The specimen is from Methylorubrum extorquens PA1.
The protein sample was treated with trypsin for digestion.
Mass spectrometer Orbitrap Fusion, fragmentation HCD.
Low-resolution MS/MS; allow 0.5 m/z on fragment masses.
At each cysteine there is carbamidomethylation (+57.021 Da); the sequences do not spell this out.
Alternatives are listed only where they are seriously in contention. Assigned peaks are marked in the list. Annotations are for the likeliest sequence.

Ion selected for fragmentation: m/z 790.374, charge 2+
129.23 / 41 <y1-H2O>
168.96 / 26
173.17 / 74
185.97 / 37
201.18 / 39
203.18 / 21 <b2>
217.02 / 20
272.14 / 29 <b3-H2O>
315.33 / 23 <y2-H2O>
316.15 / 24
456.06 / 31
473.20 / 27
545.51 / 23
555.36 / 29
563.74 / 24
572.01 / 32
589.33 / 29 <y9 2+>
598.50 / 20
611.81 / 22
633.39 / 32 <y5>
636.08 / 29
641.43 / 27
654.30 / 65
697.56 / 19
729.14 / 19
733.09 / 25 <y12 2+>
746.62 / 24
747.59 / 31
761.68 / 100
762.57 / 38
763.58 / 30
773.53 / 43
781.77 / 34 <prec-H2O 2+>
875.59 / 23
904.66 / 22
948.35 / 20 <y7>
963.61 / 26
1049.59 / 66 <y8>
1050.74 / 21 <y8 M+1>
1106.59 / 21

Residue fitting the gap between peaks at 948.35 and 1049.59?
The interval measures 101.24 and matches threonine (T), residue mass 101.05.

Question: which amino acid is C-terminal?
K, lysine.

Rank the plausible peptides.
  DSSLKTWEGDQWK | 0.99

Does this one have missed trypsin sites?
1, namely after K5.

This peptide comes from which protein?
Putative PQQ-linked dehydrogenase (TK0001_4166, A0A2N9ATZ4), residues 244 to 256 (shared; other genes: 2).

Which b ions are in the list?
b2.

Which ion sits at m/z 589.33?
m/z 589.33 is identified as y9 2+, representing the last 9 residues (KTWEGDQWK), charge 2+.